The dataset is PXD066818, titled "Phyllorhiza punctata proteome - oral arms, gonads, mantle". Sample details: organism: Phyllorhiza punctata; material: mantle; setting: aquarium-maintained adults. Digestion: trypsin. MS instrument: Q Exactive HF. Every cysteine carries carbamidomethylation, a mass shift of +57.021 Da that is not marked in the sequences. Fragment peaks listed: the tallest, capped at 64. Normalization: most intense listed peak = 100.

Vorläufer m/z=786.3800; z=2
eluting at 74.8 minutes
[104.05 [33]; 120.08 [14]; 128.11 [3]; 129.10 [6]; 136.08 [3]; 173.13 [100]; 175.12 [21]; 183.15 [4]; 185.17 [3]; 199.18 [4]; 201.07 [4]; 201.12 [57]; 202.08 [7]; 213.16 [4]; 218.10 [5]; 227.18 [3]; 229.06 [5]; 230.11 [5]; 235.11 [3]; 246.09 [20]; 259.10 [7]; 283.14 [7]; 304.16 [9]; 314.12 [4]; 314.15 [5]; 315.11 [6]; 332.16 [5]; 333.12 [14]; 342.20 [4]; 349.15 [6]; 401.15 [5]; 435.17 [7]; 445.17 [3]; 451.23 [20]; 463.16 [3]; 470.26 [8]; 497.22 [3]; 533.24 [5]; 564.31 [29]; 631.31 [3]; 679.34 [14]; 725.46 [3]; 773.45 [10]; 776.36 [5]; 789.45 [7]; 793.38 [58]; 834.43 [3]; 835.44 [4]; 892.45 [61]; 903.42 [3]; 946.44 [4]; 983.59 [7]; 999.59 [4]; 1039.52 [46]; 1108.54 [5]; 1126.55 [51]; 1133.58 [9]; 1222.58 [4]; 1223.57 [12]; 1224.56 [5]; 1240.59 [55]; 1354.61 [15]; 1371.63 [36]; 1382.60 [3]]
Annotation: y1 +R (175.12), y2 +E (304.16), y3 +F (451.23), y4 +L (564.31), y5 +D (679.34), y6 +N (793.38), y7 +V (892.45), y8 +F (1039.52), y9 +S (1126.55), y10 +N (1240.59), y11 +M (1371.63), b2 +SI (201.12), b3 +M (332.16), b5 +NS (533.24), y6-NH3 (776.36), y9-H2O (1108.54), y10-H2O (1222.58), y10-NH3 (1223.57), y11-NH3 (1354.61), b3-H2O (314.15), a2 (173.13), internal NS (202.08), internal MN-CO (218.10), internal SF (235.11), internal MN (246.09), internal MNS-H2O (315.11), internal MNS (333.12), internal NSF (349.15), imm(M) (104.05), imm(F) (120.08)
Interpretation: SIMNSFVNDLFER
Conf.: high
Chemical formula: C69H106N18O22S
Precursor mass error: +0.3 ppm
Intensity explained: 82%
Bonds covered: 11 of 12
Measured neutral mass: 1570.745 Da
Termini: one end was not made by the enzyme
Residues the ladder does not order: S1-I2